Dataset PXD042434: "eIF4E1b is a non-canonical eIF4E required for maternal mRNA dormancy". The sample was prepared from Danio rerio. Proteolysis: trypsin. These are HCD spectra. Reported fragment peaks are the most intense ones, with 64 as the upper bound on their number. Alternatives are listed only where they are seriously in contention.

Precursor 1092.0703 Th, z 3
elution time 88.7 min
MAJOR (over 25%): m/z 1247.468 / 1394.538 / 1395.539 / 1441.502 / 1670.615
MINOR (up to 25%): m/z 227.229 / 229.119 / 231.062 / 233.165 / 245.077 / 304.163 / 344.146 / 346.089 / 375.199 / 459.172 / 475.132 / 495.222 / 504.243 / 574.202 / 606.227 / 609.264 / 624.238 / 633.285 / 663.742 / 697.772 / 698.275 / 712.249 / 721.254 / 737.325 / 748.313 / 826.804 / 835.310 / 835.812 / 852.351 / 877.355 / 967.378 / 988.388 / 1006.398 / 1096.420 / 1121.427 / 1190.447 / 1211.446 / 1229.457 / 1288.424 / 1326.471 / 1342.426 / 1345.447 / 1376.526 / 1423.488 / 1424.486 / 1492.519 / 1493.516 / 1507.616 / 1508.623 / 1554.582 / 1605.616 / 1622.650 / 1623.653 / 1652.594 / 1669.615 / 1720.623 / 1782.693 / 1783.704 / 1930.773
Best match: VEEHNGADDEDDDIDLFGS[Phospho]DEEDEEAER
How sure: secure
PTMs: phosphorylation on S19 | Precursor error: -0.4 ppm | Cleavages seen: 23 of 27 | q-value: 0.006 | Protein: Eukaryotic translation elongation factor 1 delta a (Guanine nucleotide exchange protein) isoform X1 (eef1da, A0A8M6Z1P2) | Organism: Danio rerio | Neutral mass: 3273.189 Da
Fragment annotation:
229.119  b2
231.062  DD internal
245.077  DE internal
304.163  y2
344.146  DDI internal
346.089  DDD internal
375.199  y3
459.172  DDDI internal
475.132  DDED internal
495.222  b4
504.243  y4
606.227  b11 2+
609.264  b5
624.238  y11-H3PO4 2+
633.285  y5
663.742  b12 2+
697.772  y12-H3PO4 2+
698.275  y12-H3PO4 2+ iso1
712.249  b13-H2O 2+
721.254  b13 2+
737.325  b7
748.313  y6
826.804  b15-NH3 2+
835.310  b15 2+
835.812  b15 2+ iso1
852.351  b8
877.355  y7
967.378  b9
988.388  y8-H2O
1006.398  y8
1096.420  b10
1121.427  y9
1190.447  y10-H3PO4
1211.446  b11
1247.468  y11-H3PO4
1288.424  y10
1326.471  b12
1345.447  y11
1394.538  y12-H3PO4
1395.539  y12-H3PO4 iso1
1423.488  b13-H2O
1424.486  b13-NH3
1441.502  b13
1492.519  y12
1493.516  y12 iso1
1507.616  y13-H3PO4
1508.623  y13-H3PO4 iso1
1554.582  b14
1622.650  y14-H3PO4
1623.653  y14-H3PO4 iso1
1652.594  b15-NH3
1669.615  b15
1670.615  b15 iso1
1720.623  y14
1782.693  b16
1783.704  b16 iso1